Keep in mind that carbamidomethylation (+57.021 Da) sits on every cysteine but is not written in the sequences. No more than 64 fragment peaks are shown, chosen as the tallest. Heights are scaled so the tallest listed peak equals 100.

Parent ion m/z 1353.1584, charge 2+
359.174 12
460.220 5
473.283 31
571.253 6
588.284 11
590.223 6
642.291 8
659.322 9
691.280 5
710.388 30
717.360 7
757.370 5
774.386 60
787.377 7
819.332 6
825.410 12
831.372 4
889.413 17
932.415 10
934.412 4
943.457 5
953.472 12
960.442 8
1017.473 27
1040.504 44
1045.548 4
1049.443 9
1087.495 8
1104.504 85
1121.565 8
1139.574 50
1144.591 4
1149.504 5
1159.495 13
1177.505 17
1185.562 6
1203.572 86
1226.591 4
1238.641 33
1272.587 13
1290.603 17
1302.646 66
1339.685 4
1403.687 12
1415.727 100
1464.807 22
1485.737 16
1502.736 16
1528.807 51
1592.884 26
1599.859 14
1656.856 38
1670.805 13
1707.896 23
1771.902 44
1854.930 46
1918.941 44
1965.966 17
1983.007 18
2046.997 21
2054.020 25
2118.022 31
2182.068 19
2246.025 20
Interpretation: NMITGAAQM(+15.99)DGAILVVSGADGPM(+15.99)PQTK, probability 99%
Modifications: oxidation on M9 and oxidation on M23 | Chemical formula: C112H189N31O40S3 | Theoretical neutral mass: 2704.2870 Da | Backbone bonds with an ion: 18 of 26 | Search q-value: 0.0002 | Order not shown by the fragments: N1-I3, G5-A6, P22-K27
Identified fragments: 359.174 b3 | 460.220 b4 | 571.253 b6-NH3 | 588.284 b6 | 642.291 b7-NH3 | 659.322 b7 | 710.388 y7-CH4SO | 717.360 y6 | 774.386 y7 | 787.377 b8 | 825.410 y8-CH4SO | 889.413 y8 | 934.412 b9 | 953.472 y10-CH4SO | 960.442 y9 | 1017.473 y10 | 1040.504 y11-CH4SO | 1049.443 b10 | 1104.504 y11 | 1139.574 y12-CH4SO | 1149.504 a12 | 1159.495 b12-H2O | 1177.505 b12 | 1185.562 y12-H2O | 1203.572 y12 | 1226.591 b13-CH4SO | 1238.641 y13-CH4SO | 1272.587 b13-H2O | 1290.603 b13 | 1302.646 y13 | 1403.687 b14 | 1415.727 y14 | 1464.807 y15-CH4SO | 1485.737 b15-NH3 | 1502.736 b15 | 1528.807 y15 | 1599.859 y16 | 1656.856 y17 | 1670.805 b17-H2O | 1707.896 y18-CH4SO | 1771.902 y18 | 1854.930 y19-CH4SO | 1918.941 y19 | 2046.997 y20 | 2054.020 y21-CH4SO | 2118.022 y21

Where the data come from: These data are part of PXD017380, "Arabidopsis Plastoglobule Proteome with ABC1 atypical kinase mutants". In terms of species, the sample is from Arabidopsis thaliana. Thylakoids pelleted from leaf homogenate; plastoglobules released by sonication and floated on sucrose, lyophilized; SDS-PAGE, lanes cut into 7 or 9 slices, in-gel trypsin digestion; label-free nano-LC-MS/MS on Q Exactive. Sample details: strain: Col-0; time: 2.5 weeks growth; medium: soil, 16 hour photoperiod. The protease used was trypsin. Instrument used: Q Exactive.